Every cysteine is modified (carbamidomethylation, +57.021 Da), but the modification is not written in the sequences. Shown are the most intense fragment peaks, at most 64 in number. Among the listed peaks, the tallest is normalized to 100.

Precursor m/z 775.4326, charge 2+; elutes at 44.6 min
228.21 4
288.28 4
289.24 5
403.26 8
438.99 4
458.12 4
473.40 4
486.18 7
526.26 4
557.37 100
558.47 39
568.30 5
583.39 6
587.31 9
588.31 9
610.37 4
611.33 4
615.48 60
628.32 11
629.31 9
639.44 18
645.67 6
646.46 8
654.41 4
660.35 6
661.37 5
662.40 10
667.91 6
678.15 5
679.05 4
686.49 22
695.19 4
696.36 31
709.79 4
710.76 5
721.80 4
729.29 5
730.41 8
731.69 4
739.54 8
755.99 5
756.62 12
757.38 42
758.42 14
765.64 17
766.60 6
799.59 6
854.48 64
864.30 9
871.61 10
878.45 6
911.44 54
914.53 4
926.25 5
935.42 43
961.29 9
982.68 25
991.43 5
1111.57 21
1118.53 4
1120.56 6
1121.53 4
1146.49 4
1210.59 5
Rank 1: ILLVEAGPAAPDDLR (confidence 0.99)
PTMs: none
Molecular formula: C69H116N18O22
Bonds covered: 11 of 14
Precursor neutral mass: 1548.851 Da
Residues the ladder does not order: P11-D12, L14-R15
Identified fragments:
228.21 4 unknown
288.28 4 y(2)
289.24 5 unknown
403.26 8 y(3)
438.99 4 unknown
458.12 4 unknown
473.40 4 unknown
486.18 7 unknown
526.26 4 unknown
557.37 100 unknown
558.47 39 unknown
568.30 5 b(5)
583.39 6 unknown
587.31 9 unknown
588.31 9 unknown
610.37 4 unknown
611.33 4 a(6)
615.48 60 y(5)
628.32 11 unknown
629.31 9 unknown
639.44 18 b(6)
645.67 6 unknown
646.46 8 unknown
654.41 4 unknown
660.35 6 unknown
661.37 5 unknown
662.40 10 y(13)²⁺
667.91 6 unknown
678.15 5 unknown
679.05 4 unknown
686.49 22 y(6)
695.19 4 unknown
696.36 31 b(7)
709.79 4 unknown
710.76 5 unknown
721.80 4 unknown
729.29 5 unknown
730.41 8 unknown
731.69 4 unknown
739.54 8 y(7)-H2O
755.99 5 unknown
756.62 12 unknown
757.38 42 y(7)
758.42 14 y(7) 13C
765.64 17 unknown
766.60 6 unknown
799.59 6 unknown
854.48 64 y(8)
864.30 9 unknown
871.61 10 unknown
878.45 6 unknown
911.44 54 y(9)
914.53 4 unknown
926.25 5 unknown
935.42 43 b(10)
961.29 9 unknown
982.68 25 y(10)
991.43 5 unknown
1111.57 21 y(11)
1118.53 4 unknown
1120.56 6 unknown
1121.53 4 unknown
1146.49 4 unknown
1210.59 5 y(12)

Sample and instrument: Sampled organism(s): Verticillium longisporum. The sample: strain: Vl43; material: culture supernatant (exoproteome); medium: simulated xylem medium; time: 4 days in test medium after 4 days pre-culture. Cleavage enzyme: trypsin. Instrument = LTQ Orbitrap Velos; fragmentation = CID. Fragments were measured at unit resolution, so match them within 0.5 m/z.